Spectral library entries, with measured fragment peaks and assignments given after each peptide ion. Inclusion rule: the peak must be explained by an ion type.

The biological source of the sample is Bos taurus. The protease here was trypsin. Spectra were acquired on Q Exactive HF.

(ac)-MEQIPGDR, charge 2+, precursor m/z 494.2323
70.0657	273	immonium P
84.0448	155	immonium E-18
86.0968	714	immonium L/I
88.0395	91	immonium D
101.0712	56	immonium Q
102.0552	345	immonium E
104.0531	61	immonium M
146.0631	175	a1
174.0582	258	b1
175.1189	424	y1
222.6130	115	y4^2
303.1019	133	b2
427.1907	83	y4-17
431.1598	52	b3
444.2200	999	y4
557.3052	208	y5
685.3591	76	y6
814.3983	55	y7
Confidence: 99%